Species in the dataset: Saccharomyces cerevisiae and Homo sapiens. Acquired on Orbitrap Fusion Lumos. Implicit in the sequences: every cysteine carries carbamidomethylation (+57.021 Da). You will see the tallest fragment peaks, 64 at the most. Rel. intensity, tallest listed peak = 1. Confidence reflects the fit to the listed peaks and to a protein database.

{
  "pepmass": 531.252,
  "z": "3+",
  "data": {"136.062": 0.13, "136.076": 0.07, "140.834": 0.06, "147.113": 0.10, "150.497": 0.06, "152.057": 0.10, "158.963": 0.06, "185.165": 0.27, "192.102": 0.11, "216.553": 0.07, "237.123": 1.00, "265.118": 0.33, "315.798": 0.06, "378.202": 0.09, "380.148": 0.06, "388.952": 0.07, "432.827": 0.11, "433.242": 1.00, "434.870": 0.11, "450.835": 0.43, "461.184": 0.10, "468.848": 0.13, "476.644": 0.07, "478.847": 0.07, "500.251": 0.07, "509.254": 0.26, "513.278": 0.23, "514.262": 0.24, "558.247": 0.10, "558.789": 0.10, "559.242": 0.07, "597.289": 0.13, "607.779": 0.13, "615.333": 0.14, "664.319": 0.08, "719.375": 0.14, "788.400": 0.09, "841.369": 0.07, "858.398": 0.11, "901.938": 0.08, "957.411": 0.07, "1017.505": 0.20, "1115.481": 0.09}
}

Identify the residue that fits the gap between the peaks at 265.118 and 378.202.
The gap amounts to 113.084; the matching residue is leucine or isoleucine (L/I) at residue mass 113.084.

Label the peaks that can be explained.
136.076 (immonium Y); 147.113 (y1); 237.123 (a2); 265.118 (b2); 378.202 (b3); 433.242 (internal YLVG); 509.254 (y10-H3PO4²⁺); 558.247 (y10²⁺); 558.789 (y11-H3PO4²⁺); 607.779 (y11²⁺); 615.333 (y12-H3PO4²⁺); 664.319 (y12²⁺); 719.375 (y6); 788.400 (y7-H3PO4); 957.411 (y8); 1017.505 (y10-H3PO4); 1115.481 (y10)

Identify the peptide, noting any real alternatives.
1. TYLVGTAS[Phospho]PEMSKK | probable

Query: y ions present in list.
y1, y6, y8, y10, y11 and y12.

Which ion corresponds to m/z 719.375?
m/z 719.375 = y6; the last 6 residues (PEMSKK), charge 1+.

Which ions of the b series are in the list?
b2 and b3.